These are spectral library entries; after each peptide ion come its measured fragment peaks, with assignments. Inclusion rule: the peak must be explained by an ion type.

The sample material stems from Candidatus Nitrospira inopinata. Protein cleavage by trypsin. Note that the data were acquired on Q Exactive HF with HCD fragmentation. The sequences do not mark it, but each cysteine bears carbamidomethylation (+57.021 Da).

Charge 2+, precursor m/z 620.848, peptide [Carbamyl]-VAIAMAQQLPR
86.0972 43 imm(L/I)
104.0536 3 imm(M)
115.0872 24 a1
143.0819 48 b1
157.1340 10 int(AI-CO)
175.0905 3 int(AM-CO)
175.1195 14 y1
185.1290 10 int(AI)
203.0853 4 int(AM)
214.1191 100 b2
255.1458 7 y2-NH3
256.1661 6 int(AIA)
272.1722 50 y2
299.2085 16 a3
327.2035 56 b3
328.1627 3 int(AQQ)
331.1437 2 int(MAQ)
385.2567 13 y3
398.2407 43 b4
459.2032 2 int(MAQQ)
513.3159 13 y4
529.2824 7 b5
600.3184 3 b6
624.3454 3 y5-NH3
641.3741 22 y5
695.3817 2 y6-NH3
712.4117 45 y6
826.4244 3 y7-NH3
843.4522 60 y7
897.4604 5 y8-NH3
914.4895 97 y8
1027.5732 11 y9
1098.6112 14 y10
P(correct): 0.90